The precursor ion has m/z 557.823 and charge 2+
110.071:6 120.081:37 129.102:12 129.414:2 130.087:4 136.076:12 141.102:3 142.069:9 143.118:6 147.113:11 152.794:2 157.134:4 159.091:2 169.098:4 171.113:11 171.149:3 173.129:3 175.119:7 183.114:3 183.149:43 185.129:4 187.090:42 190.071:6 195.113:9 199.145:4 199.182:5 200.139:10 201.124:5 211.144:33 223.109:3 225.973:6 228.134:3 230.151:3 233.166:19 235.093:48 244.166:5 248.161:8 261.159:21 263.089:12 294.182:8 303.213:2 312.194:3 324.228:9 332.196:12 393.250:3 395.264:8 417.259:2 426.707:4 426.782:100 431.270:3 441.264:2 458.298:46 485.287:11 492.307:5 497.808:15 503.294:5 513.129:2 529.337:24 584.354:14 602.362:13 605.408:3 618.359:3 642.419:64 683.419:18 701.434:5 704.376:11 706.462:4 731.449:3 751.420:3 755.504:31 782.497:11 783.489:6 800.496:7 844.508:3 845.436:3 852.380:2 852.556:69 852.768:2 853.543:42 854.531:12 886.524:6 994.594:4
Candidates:
1) MMPLLAPLTK, 99%
Elemental formula: C51H91N11O12S2; Monoisotopic mass: 1113.6290 Da; Matched intensity: 54%; Bond coverage: 8 of 9; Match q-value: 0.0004; Organism: Scophthalmus maximus; Neutral mass: 1113.631 Da; Order taken from the database: P7-L8
Labelled peaks:
426.782  y8++
852.556  y8+
642.419  y6+
235.093  a2+
458.298  y4+
183.149  PL-CO internal
211.144  PL internal
755.504  y7+
529.337  y5+
263.089  b2+
129.102  y1-H2O+
147.113  y1+
324.228  PLL internal
395.264  PLLA internal
248.161  y2+
294.182  PLT-H2O internal
492.307  y9++
169.098  AP internal
130.087  y1-NH3+
185.129  LA internal
157.134  LA-CO internal
312.194  PLT internal
230.151  y2-H2O+
141.102  AP-CO internal

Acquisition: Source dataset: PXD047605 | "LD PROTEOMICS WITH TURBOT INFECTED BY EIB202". Sample from Scophthalmus maximus. Sample conditions: material: liver lipid droplets; time: 48 hours post-injection; treatment: PBS injection (control). The protease here was trypsin. The measurements used Q Exactive HF as the mass spectrometer and HCD for fragmentation.